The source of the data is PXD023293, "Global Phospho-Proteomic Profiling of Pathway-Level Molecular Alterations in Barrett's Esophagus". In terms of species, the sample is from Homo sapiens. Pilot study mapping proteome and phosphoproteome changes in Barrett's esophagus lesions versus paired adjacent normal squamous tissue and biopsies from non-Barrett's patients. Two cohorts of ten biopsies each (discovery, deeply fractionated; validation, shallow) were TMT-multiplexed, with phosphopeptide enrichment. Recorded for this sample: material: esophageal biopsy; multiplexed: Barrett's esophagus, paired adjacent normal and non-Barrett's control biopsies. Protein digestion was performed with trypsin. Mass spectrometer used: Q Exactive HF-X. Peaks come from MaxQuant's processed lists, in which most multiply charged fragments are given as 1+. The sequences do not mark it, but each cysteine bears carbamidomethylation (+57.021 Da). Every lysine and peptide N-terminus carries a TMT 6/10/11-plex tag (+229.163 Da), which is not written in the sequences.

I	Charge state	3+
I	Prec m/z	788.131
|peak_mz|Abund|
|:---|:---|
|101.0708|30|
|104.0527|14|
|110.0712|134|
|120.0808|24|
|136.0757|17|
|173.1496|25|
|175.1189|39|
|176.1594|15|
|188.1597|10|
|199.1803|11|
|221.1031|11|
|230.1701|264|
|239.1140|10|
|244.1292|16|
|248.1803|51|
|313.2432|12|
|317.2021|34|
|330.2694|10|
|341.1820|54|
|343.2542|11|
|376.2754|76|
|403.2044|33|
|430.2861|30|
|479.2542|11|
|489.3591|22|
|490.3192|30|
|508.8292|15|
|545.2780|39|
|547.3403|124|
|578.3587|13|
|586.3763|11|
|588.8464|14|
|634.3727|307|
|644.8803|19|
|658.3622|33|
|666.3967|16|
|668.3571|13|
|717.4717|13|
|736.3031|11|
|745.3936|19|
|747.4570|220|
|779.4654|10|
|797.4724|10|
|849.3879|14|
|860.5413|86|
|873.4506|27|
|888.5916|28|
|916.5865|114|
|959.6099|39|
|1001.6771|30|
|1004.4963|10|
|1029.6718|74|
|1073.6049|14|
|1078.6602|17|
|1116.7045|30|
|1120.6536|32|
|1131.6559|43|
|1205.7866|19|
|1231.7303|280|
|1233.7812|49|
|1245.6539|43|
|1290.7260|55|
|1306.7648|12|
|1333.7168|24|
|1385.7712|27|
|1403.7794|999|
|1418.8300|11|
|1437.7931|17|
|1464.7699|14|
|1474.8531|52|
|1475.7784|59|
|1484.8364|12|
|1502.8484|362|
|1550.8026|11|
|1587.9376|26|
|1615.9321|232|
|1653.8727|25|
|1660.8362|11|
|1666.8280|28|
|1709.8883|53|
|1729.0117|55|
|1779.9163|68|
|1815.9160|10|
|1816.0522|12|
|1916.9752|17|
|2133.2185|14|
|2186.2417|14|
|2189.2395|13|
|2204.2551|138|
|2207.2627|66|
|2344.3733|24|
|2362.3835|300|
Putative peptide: SLKEISDGDVIISGNK 99%
Modified residues: only the fixed ones
Molecular formula: C95[13C]12H183N22[15N]3O33
Monoisotopic mass: 2361.3724 Da
Share of listed intensity explained: 71%
Backbone bonds with an ion: 14 of 15
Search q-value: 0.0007
Protein: Epidermal growth factor receptor (EGFR, P00533)
Neutral mass: 2361.371 Da
Order taken from the database: K3-E4
Peak assignments: 230.1701 tag ion, 317.2021 b(1), 376.2754 y(1), 430.2861 b(2), 490.3192 y(2), 547.3403 y(3), 634.3727 y(4), 644.8803 b(8)++, 658.3622 y(11)-H2O++, 747.4570 y(5), 860.5413 y(6), 888.5916 a(4), 916.5865 b(4), 959.6099 y(7), 1001.6771 a(5), 1029.6718 b(5), 1116.7045 b(6), 1131.6559 y(9), 1231.7303 b(7), 1333.7168 y(11), 1385.7712 b(9)-H2O, 1403.7794 b(9), 1474.8531 a(10), 1484.8364 b(10)-H2O, 1502.8484 b(10), 1587.9376 a(11), 1615.9321 b(11), 1729.0117 b(12), 1816.0522 b(13), 2362.3835 prec